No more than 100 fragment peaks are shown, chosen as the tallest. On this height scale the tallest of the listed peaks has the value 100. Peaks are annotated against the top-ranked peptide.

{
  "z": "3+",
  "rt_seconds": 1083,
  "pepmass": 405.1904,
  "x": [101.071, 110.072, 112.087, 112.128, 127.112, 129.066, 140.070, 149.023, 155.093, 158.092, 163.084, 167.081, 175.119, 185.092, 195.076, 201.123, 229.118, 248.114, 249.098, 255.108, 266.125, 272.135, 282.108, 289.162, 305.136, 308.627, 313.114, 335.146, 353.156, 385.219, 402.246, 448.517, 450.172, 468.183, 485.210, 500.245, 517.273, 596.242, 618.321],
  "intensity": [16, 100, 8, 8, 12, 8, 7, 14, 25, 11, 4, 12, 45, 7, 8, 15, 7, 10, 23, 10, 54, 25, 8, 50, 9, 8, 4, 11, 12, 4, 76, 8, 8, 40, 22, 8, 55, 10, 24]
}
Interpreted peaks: 175.119 -> y1; 289.162 -> y2; 402.246 -> y3; 517.273 -> y4; 618.321 -> y5; 266.125 -> b2; 353.156 -> b3; 468.183 -> b4; 596.242 -> b5; 158.092 -> y1-NH3; 272.135 -> y2-NH3; 385.219 -> y3-NH3; 500.245 -> y4-NH3; 248.114 -> b2-H2O; 249.098 -> b2-NH3; 335.146 -> b3-H2O; 450.172 -> b4-H2O; 201.123 -> int(DL-CO); 229.118 -> int(DL); 101.071 -> imm. Q; 110.072 -> imm. H; 112.087 -> imm. R-NH3
Peptide: HQSDQTDLNR
Certainty: firm
PTMs: none | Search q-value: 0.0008

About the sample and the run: Sample: Synechococcus elongatus PCC 7942 = FACHB-805. Recorded for this sample: strain: PCC 7942; material: isolated thylakoid membranes; genotype: wild type; medium: BG11; treatment: growth light (40 µmol photons m-2 s-1); time: 14 days. The proteins had been digested by trypsin. These spectra were measured on Q Exactive.